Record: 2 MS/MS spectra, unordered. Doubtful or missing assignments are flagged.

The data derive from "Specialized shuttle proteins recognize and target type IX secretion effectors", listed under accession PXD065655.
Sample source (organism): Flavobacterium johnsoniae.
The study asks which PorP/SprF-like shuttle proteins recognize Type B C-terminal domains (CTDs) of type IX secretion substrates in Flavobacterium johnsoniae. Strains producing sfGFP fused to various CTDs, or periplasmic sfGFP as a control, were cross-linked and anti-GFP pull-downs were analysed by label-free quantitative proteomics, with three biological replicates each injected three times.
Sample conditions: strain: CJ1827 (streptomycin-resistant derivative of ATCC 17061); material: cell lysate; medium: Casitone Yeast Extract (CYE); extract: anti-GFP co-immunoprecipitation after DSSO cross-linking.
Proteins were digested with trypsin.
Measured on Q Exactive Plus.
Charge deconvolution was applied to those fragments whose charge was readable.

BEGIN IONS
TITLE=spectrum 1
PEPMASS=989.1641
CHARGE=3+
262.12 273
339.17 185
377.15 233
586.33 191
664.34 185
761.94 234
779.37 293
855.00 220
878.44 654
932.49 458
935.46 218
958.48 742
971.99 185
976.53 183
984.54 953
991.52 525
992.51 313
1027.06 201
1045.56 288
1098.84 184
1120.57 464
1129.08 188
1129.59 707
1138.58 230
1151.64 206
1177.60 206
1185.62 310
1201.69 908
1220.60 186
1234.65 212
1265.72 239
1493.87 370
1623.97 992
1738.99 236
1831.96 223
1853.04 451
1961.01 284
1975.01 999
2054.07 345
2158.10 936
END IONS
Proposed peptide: FNDTDIVSNTYEADLINAGKYTLTVGK selected as M+3 [60%]
Ions assigned:
262.12,b2
377.15,b3
1120.57,y21-NH3++
1129.08,y21++
1151.64,y11
1185.62,y22++
1234.65,y23-NH3++
2054.07,y19-NH3
2158.10,y20

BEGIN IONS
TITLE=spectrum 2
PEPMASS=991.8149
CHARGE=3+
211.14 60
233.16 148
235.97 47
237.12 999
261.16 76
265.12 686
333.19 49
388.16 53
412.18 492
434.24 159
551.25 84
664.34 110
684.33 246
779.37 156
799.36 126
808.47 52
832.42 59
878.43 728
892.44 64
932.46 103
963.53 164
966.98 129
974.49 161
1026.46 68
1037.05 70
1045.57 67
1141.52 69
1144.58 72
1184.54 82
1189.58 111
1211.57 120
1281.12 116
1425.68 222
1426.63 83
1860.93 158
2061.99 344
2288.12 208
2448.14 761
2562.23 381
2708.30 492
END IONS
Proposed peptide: TYFLC(+57.02)NLEASLHVNVANNLDSYTWK selected as M+1 [80%]; TYFLC(+57.02)NLEASLHVN(+0.98)VANNLDSYTWK [5%]
The 1 Da shift has two readings: isotope or deamidation.
Ions assigned (best match):
233.16,FL-CO internal
237.12,a2
261.16,FL internal
265.12,b2
333.19,y2
388.16,LC(+57.02)N internal
412.18,b3
434.24,y3
684.33,y5
799.36,y6
878.43,y15-H2O++
1144.58,y20++
1211.57,y10
1281.12,y22++
1860.93,y16
2288.12,y20
2448.14,y21
2708.30,y23